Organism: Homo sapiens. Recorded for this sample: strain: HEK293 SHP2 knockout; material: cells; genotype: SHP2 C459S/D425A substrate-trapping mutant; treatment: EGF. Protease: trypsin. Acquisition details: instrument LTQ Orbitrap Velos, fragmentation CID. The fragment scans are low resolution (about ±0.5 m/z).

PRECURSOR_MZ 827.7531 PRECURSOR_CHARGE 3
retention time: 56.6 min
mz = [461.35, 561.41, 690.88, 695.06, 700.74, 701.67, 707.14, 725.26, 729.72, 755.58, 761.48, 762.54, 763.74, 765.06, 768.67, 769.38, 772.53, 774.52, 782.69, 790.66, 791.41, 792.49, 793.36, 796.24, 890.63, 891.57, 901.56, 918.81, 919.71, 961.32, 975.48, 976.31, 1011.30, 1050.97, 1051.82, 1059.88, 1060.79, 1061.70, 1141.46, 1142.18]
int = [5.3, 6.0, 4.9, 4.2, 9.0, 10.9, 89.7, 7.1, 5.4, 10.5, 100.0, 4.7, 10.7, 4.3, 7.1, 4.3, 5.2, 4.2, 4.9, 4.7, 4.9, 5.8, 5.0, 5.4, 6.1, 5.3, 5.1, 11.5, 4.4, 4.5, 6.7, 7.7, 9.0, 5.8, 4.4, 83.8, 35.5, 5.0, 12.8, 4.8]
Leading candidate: AEYPANGSGADRIYDLNIPAFVK
Conf.: fair
Assigned peaks:
561.41	y5
918.81	y17^2+
1011.30	y19^2+
1059.88	y20^2+
707.14	y20^3+
1141.46	y21^2+
761.48	y21^3+
461.35	b4
961.32	b18^2+